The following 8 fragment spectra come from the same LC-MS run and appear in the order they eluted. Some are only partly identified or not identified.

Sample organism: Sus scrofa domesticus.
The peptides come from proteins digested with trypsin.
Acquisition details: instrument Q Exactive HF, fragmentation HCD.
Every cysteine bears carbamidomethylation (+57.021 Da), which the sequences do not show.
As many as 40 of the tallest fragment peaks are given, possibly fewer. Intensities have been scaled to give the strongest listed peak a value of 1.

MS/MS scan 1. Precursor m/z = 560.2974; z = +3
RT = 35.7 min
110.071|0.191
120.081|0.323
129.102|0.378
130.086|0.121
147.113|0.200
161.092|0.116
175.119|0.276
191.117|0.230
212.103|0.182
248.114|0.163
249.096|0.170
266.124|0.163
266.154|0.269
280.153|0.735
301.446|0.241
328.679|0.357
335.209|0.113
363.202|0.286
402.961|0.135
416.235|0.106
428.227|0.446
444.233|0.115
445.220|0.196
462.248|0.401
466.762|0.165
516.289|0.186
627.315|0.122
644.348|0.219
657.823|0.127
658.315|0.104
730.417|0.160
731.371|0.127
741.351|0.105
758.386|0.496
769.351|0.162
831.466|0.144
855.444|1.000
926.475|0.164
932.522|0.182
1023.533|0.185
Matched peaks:
175.119  y1 +R
516.289  y4 +NQV
644.348  y5 +Q
758.386  y6 +N
855.444  y7 +P
428.227  y7 2+
926.475  y8 +A
1023.533  y9 +P
266.124  b2 +QH
462.248  b4 +PV
280.153  b5 2+ +P
328.679  b6 2+ +P
627.315  y5-NH3
248.114  b2-H2O
249.096  b2-NH3
444.233  b4-H2O
445.220  b4-NH3
212.103  internal PN
363.202  internal PPPA
110.071  Imm-H
Leading candidate: QHPVPPPAPNQNQVR
Chance of being right: 0.99

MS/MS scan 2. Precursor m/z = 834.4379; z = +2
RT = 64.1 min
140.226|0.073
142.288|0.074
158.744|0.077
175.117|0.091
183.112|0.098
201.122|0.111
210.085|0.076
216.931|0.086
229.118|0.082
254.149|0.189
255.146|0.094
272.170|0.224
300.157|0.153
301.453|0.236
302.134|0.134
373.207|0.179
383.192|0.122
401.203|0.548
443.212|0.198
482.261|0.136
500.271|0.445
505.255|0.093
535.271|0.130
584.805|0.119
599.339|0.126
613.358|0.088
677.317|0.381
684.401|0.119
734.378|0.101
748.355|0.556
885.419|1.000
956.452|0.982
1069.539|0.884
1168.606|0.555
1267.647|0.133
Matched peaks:
175.117  y1 +R
272.170  y2 +P
677.317  y7
748.355  y8 +A
885.419  y9 +H
443.212  y9 2+
956.452  y10 +A
1069.539  y11 +L
535.271  y11 2+
1168.606  y12 +V
584.805  y12 2+
734.378  y15 2+ +AEV
201.122  b2 +VT
401.203  b4 +AE
500.271  b5 +V
599.339  b6 +V
255.146  y2-NH3
183.112  b2-H2O
254.149  b3-H2O
383.192  b4-H2O
482.261  b5-H2O
373.207  a4
229.118  internal EV
300.157  internal AEV
302.134  internal TAE
Leading candidate: VTAEVVLAHAGSSSSPR
Chance of being right: 0.99

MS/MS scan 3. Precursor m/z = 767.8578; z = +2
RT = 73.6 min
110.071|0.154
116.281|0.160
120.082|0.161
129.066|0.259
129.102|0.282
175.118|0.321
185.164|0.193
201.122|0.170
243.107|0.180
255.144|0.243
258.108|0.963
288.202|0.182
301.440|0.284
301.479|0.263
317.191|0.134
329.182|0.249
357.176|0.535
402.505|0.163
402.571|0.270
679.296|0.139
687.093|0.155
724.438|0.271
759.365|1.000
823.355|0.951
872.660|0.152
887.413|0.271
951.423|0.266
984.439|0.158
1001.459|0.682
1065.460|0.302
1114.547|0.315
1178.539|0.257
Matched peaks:
175.118  y1 +R
317.191  y3 +AA
823.355  y7
951.423  y8 +Q
1065.460  y9 +N
1178.539  y10 +I
129.066  b2 +AG
258.108  b3 +E
357.176  b4 +V
759.365  y7-CH4SO
1001.459  y9-CH4SO
1114.547  y10-CH4SO
329.182  a4
Leading candidate: AGEVINQPMM[+15.9949]MAAR
Chance of being right: 0.30
Alternative assignments: AGEVINQPMMM[+15.9949]AAR, 0.30; AGEVINQPM[+15.9949]MMAAR, 0.30

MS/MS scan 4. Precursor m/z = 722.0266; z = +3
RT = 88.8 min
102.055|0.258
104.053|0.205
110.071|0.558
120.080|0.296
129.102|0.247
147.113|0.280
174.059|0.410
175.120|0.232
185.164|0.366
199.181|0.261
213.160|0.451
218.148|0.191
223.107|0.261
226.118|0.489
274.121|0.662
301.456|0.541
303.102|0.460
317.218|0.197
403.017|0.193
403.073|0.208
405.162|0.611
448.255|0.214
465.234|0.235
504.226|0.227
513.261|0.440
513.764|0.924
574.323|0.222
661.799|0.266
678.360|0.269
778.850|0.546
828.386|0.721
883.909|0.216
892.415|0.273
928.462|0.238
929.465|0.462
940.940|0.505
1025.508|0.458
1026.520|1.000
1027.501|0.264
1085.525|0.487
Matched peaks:
175.120  y1 +R
661.799  y11 2+
778.850  y13 2+ +SF
828.386  y14 2+ +V
892.415  y15 2+ +Q
940.940  y16 2+ +P
213.160  b2 +VL
883.909  y15-NH3 2+
185.164  a2
102.055  Imm-E
120.080  Imm-F
Leading candidate: VLAPQVSFGPEYASEEERR
Chance of being right: 0.90

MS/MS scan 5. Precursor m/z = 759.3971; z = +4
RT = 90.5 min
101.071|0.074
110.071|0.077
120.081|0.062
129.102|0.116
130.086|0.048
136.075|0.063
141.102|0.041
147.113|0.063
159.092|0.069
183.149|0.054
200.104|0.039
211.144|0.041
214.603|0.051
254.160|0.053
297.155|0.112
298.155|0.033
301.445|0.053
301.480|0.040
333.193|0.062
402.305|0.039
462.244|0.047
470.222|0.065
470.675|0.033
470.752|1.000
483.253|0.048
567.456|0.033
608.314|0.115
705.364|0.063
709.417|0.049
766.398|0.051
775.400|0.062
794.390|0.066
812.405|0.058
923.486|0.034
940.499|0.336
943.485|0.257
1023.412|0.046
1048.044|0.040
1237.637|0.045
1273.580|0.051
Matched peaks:
147.113  y1 +K
333.193  y2 +W
940.499  y7
470.752  y7 2+
705.364  y12 2+
211.144  b2 +IP
709.417  b7
1048.044  b20 2+
129.102  y1-H2O
130.086  y1-NH3
462.244  y7-NH3 2+
183.149  a2
200.104  internal AQ
254.160  internal PR
297.155  internal PAQ
470.222  internal PTGVD
483.253  internal PAQSV
608.314  internal PRPEQ
794.390  internal PRPEQW
101.071  Imm-Q
110.071  Imm-H
159.092  Imm-W
Leading candidate: IPAQSVILLHACAHNPTGVDPRPEQWK
Chance of being right: 0.60

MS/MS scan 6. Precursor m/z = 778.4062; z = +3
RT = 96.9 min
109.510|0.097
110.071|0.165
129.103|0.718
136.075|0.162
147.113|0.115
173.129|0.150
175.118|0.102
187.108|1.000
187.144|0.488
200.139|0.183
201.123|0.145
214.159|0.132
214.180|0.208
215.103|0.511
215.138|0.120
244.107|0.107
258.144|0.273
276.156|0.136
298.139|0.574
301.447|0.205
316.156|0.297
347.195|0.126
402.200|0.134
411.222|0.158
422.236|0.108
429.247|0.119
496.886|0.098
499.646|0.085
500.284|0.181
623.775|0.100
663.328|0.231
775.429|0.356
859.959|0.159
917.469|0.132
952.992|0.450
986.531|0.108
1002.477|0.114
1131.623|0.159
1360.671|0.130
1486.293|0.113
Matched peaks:
276.156  y2 +KE
347.195  y3 +A
775.429  y7
1131.623  y10 +VEK
859.959  y15 2+
917.469  y16 2+ +D
952.992  y17 2+ +A
215.103  b2 +DV
316.156  b3 +T
258.144  y2-H2O
298.139  b3-H2O
411.222  b4-H2O
187.108  a2
173.129  internal VT-CO
187.144  internal TI-CO
200.139  internal AK
201.123  internal VT
215.138  internal TI
429.247  internal PFAI
500.284  internal PFAIA
Leading candidate: DVTIADCGKIEVEKPFAIAKE
Chance of being right: 0.90

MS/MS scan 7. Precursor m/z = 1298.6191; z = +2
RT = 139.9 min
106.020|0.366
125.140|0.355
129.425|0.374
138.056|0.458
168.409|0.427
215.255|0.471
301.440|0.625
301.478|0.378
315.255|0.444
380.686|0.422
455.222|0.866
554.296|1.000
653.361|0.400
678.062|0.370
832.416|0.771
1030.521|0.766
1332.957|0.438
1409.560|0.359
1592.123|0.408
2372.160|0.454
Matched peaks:
832.416  y7
1030.521  y9 +PT
554.296  b7
653.361  b8 +V
455.222  internal PAGSAA
Leading candidate: VPAGSAAVFPCMASGYPTPDISWSK
Chance of being right: 0.60

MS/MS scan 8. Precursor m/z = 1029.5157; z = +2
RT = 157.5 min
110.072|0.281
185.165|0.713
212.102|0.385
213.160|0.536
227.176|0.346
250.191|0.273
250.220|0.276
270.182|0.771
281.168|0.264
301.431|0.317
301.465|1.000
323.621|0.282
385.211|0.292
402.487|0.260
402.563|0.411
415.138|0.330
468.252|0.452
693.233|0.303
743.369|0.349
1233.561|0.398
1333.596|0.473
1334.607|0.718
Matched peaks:
468.252  y4
743.369  y7 +AFG
1333.596  y13
213.160  b2 +IV
270.182  b3 +G
185.165  a2
385.211  internal VGLD
1334.607  y13 iso1
Leading candidate: IVGLDQVTGMAETAFGSAYK
Chance of being right: 0.90